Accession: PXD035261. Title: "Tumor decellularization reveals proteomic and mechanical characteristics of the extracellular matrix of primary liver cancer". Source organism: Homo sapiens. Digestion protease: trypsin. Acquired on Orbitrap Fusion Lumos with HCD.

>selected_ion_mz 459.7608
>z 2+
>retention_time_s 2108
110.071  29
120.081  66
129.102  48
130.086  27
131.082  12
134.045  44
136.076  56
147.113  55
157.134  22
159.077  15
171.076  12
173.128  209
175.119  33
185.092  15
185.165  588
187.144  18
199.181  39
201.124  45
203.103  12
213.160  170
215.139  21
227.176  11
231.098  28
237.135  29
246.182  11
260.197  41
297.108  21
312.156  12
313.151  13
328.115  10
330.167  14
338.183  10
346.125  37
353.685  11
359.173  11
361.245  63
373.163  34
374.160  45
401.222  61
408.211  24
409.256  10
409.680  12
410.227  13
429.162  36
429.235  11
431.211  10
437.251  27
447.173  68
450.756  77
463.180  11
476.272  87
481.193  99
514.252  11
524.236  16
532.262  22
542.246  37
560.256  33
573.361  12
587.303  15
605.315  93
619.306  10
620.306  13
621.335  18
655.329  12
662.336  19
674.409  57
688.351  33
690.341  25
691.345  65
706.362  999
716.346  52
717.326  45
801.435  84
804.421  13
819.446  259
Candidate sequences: {"VLTEDTLK": "confident, 99%"}
Modifications: none
Calculated monoisotopic mass: 917.5070 Da
Precursor error: +0.1 ppm
Share of listed intensity explained: 66%
Bonds covered: 7 of 7
Organism: Homo sapiens
Neutral mass: 917.507 Da
Termini: one end was not made by the enzyme
Residues whose order the peaks leave open: none
Peaks accounted for: y1-18 (129.102); y1-17 (130.086); y1 (147.113); a2 (185.165); int(LT-28) (187.144); int(TE-28) (203.103); b2 (213.160); int(LT) (215.139); int(TE) (231.098); y2 (260.197); int(DTL-18) (312.156); int(TED-18) (328.115); int(DTL) (330.167); int(TED) (346.125); y6(2+) (353.685); y3 (361.245); y7-18(2+) (401.222); y7(2+) (410.227); int(TEDT) (447.173); prec-18(2+) (450.756); y4 (476.272); y5-18 (587.303); y5 (605.315); y6-18 (688.351); y6 (706.362); y7-18 (801.435); y7 (819.446)